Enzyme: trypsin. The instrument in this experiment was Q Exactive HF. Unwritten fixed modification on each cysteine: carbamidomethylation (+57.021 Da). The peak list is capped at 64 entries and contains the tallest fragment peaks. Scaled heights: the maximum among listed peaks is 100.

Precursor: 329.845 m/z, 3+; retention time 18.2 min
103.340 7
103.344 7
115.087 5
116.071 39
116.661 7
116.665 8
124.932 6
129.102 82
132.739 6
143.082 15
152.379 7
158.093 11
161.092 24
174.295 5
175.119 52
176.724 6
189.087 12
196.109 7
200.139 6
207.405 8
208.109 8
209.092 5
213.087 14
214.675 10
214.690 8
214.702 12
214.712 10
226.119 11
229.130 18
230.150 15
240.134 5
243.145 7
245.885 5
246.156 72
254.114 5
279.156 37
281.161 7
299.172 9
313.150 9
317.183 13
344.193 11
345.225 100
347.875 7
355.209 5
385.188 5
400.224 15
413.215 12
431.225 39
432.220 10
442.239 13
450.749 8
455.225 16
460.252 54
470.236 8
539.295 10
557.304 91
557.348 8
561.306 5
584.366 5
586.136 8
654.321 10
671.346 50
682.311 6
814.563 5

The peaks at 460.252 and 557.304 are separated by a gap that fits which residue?
Gap of 97.052 observed, consistent with residue mass 97.053 for proline (P).

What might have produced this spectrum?
1) STKNPDVAR (99%)

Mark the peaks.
{"y3": 345.23, "y5": 557.30, "y2": 246.16, "y4": 460.25, "y1": 175.12, "y6": 671.35, "b4": 431.23, "y5++": 279.16, "a2": 161.09, "y2-NH3": 229.13, "internal KNPD": 455.23, "y7++": 400.22, "internal TK": 230.15, "internal PD": 213.09, "y4-H2O": 442.24, "b3": 317.18, "b4-H2O": 413.22, "b2": 189.09, "y1-NH3": 158.09, "internal TKN": 344.19, "y6-NH3": 654.32, "y5-H2O": 539.30, "b6-H2O++": 313.15, "b3-H2O": 299.17, "y8++": 450.75, "internal KN": 243.15}

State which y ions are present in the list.
y1, y2, y3, y4, y5, y6, y7 and y8.

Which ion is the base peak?
The peak at m/z 345.225 is assigned to y3, which represents the last 3 residues (VAR), charge 1+.

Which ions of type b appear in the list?
b2, b3 and b4.

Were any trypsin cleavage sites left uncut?
n = 1; after K3.